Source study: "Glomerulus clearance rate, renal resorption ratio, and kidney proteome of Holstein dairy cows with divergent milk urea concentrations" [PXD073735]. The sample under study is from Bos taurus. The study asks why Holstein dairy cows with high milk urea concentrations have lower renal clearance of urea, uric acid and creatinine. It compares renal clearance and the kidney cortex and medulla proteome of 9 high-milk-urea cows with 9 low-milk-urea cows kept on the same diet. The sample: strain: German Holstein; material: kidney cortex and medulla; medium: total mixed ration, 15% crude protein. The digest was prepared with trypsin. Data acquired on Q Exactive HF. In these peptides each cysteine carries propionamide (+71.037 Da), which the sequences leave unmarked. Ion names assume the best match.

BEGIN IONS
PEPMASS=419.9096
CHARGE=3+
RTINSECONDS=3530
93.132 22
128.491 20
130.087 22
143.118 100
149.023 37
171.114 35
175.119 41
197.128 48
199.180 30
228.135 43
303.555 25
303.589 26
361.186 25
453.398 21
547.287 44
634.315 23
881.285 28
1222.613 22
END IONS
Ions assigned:
- 143.118: a(2)+
- 171.114: b(2)+
- 175.119: y(1)+
- 228.135: int. IN
- 361.186: y(3)+
- 547.287: y(5)+
- 634.315: y(6)+
Best candidate: GIIINISSVADR - highly likely, 90%
Mods: none; Chemical formula: C54H96N16O18; Calculated mass: 1256.7089 Da; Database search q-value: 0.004; Observed mass: 1256.707 Da; Order not shown by the fragments: G1-I2, I3-I6, S8-V9, A10-D11